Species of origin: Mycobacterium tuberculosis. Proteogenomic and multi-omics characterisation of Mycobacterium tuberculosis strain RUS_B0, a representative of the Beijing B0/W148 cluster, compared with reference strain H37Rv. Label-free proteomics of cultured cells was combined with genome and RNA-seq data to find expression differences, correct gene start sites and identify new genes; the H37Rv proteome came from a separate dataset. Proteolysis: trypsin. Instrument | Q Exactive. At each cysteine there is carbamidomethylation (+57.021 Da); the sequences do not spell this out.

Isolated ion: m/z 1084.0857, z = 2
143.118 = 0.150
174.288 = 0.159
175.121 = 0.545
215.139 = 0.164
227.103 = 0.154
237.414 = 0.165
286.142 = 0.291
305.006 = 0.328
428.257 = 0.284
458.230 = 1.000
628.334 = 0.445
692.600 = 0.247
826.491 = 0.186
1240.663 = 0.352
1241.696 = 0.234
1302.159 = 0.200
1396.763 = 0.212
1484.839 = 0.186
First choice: AVDGLLDSGVVDTVVVAVPADR (confidence 90%)
Elemental formula: C94H159N25O33; Mass error: +1.7 ppm; Matched intensity: 53%; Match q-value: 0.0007; Protein's organism: Mycobacterium tuberculosis; Residues the ladder does not order: A1-D3, G4-S8, G9-V14, A17-V18, P19-D21
Assignments: 143.118 -> a2, 175.121 -> y1, 286.142 -> b3, 458.230 -> y4, 628.334 -> y6, 826.491 -> y8, 1396.763 -> y14